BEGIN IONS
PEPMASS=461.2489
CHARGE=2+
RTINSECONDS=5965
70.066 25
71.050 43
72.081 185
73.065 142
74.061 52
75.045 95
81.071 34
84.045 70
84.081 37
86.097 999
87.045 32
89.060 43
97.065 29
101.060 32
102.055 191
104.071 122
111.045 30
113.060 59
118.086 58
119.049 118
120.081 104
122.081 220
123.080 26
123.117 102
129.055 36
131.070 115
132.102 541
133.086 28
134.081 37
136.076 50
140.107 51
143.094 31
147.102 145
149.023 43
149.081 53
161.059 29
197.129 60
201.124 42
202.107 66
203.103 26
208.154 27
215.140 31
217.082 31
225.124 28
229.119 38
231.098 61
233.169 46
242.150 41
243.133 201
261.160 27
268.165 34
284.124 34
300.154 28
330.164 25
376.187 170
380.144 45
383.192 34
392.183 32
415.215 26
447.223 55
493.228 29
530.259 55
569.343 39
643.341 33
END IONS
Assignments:
132.102	y1 +L
243.133	b2 +LE
300.154	b3 +G
447.223	b4 +F
225.124	b2-H2O
215.140	a2
74.061	immonium T
84.045	immonium E-H2O
86.097	immonium L/I
102.055	immonium E
120.081	immonium F
Best hit: LEGFLETL [probable, 85%]
Modified residues: none | Explained intensity: 43% | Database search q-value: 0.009 | Species: Homo sapiens | Neutral mass: 920.483 Da | Residues whose order the peaks leave open: L1-E2, L5-T7

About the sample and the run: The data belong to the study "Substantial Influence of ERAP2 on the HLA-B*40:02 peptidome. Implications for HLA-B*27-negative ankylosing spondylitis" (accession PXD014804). The sample derives from Homo sapiens. The study asks how the aminopeptidase ERAP2 shapes the peptide repertoire presented by HLA-B*40:02, an MHC class I allele linked to ankylosing spondylitis. HLA-B*40:02-bound peptides from wild-type and CRISPR ERAP2-knockout C1R-B*40:02 transfectant cells were compared by label-free quantitative LC-MS/MS, with three independent preparations per cell line. Conditions of this sample: strain: HMy2.C1R transfected with HLA-B*40:02; material: B lymphoblastoid cells; extract: HLA class I-bound peptides (W6/32 immunoaffinity, acid elution). There was no protease digestion in this experiment. Spectra from Q Exactive, fragmentation method HCD.